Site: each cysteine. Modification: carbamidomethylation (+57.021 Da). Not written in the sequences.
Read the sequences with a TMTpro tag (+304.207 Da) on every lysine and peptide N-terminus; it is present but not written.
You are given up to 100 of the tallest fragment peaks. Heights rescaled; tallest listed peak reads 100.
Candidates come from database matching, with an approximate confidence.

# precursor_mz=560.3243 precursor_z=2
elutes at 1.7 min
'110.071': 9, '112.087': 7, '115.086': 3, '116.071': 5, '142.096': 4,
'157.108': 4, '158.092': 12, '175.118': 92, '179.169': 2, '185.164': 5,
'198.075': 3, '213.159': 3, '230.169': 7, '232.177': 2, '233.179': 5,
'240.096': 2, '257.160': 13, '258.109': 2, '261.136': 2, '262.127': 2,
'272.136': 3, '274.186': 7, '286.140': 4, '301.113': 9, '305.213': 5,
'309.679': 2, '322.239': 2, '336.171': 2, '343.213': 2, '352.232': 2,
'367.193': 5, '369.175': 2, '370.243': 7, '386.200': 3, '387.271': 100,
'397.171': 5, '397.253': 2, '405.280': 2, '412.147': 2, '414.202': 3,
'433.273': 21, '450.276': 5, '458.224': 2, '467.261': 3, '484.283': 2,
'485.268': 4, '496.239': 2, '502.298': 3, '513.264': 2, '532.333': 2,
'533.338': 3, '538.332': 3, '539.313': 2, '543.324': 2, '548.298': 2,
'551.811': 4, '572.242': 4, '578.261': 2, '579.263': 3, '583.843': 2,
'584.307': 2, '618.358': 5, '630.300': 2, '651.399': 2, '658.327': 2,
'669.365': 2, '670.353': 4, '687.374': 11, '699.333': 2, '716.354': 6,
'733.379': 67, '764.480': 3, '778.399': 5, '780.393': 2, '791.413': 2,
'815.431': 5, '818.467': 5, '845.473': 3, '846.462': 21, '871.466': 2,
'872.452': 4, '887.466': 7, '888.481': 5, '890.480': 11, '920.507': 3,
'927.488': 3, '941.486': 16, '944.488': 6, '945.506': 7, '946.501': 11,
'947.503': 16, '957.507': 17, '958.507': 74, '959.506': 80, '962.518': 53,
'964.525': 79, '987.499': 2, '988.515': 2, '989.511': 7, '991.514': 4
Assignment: QQGDLVR
Confidence in the match: probable
Alternatives: none in contention
Calculated monoisotopic mass: 1118.6369 Da; Matched intensity: 43%; Bonds covered: 5 of 6; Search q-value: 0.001; From protein: Glycine--tRNA ligase (GARS1, P41250); Position in protein: 73-79; Taxon: Homo sapiens; Measured neutral mass: 1118.634 Da; Residues the ladder does not order: Q2-G3
Ion assignments:
mz,ion
175.118,y1
274.186,y2
387.271,y3
502.298,y4
687.374,y6
433.273,b1
618.358,b3
733.379,b4
846.462,b5
157.108,y1-H2O
158.092,y1-NH3
257.160,y2-NH3
370.243,y3-NH3
484.283,y4-H2O
485.268,y4-NH3
669.365,y6-H2O
670.353,y6-NH3
543.324,b2-H2O
716.354,b4-NH3
405.280,a1
533.338,a2
818.467,a5
551.811,parent-NH3++
286.140,int(GDL)
301.113,int(QGD)
112.087,imm R-NH3
305.213,cleaved tag

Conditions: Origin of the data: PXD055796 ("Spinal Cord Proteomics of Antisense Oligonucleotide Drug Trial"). Sample species: Homo sapiens. The sample: run type: fraction series; material: spinal cord tissue; extract: high-pH reversed-phase peptide fraction; fraction: 49. Proteins were proteolysed with trypsin. Instrument: Orbitrap Astral (fragmentation by HCD).